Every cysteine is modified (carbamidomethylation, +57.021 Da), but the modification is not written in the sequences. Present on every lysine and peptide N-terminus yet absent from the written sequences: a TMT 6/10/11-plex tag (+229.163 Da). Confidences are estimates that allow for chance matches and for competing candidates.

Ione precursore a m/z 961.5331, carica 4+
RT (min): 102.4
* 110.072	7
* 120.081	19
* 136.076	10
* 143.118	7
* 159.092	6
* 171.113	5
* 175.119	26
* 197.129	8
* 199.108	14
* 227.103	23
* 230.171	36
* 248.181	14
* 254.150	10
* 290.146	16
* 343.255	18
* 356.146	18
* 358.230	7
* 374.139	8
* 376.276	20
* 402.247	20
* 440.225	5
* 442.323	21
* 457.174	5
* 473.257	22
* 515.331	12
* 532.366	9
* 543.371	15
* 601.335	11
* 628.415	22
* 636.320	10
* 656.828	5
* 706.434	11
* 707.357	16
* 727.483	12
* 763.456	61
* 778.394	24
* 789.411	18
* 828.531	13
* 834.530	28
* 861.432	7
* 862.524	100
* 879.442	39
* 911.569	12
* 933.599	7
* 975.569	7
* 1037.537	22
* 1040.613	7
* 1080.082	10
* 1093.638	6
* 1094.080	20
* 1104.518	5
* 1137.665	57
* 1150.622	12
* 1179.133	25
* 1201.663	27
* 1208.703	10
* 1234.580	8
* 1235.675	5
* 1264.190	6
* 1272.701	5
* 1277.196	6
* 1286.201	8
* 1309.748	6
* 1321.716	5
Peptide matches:
1. QDYAATPEELLLDRTQLLGLTAPEM(ox)TVLIGGLR 0.90
Mods: oxidation on M25 | Calculated monoisotopic mass: 3842.0702 Da | Precursor error: +8.6 ppm | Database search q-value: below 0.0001 | Protein's organism: Synechococcus elongatus | Neutral mass: 3842.103 Da | Order not shown by the fragments: P7-E9, L10-Q16, P23-E24, G30-L32
Fragment matches: 1137.665 = y11-CH4SO, 879.442 = b6, 230.171 = intact tag, 1201.663 = y11, 175.119 = y1, 1179.133 = b19++, 778.394 = b5, 1037.537 = b16++, 628.415 = y6, 473.257 = b2, 402.247 = y4, 1094.080 = b17++, 356.146 = int(PEE), 707.357 = b4, 828.531 = y8, 911.569 = y9-CH4SO, 515.331 = y5, 727.483 = y7, 1150.622 = b18++, 601.335 = y11++, 136.076 = imm. Y, 636.320 = b3, 1208.703 = y12-CH4SO, 374.139 = int(PEM(ox)), 1286.201 = b21++, 1234.580 = b9, 861.432 = b6-H2O, 1040.613 = y10-CH4SO, 975.569 = y9, 358.230 = b1, 1309.748 = y13-CH4SO, 1277.196 = b21-H2O++, 1321.716 = b22++, 1235.675 = b20++, 1272.701 = y12

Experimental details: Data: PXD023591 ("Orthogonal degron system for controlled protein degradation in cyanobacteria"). The sample was taken from Synechococcus elongatus PCC 7942 = FACHB-805. Recorded for this sample: strain: PCC 7942; method: TMT labelling, nanoLC-MS/MS Q Exactive HF-X, HCD DDA; mixed conditions: uninduced, 2 h induced, 4 h induced degron system (3 replicates each). Digest: trypsin.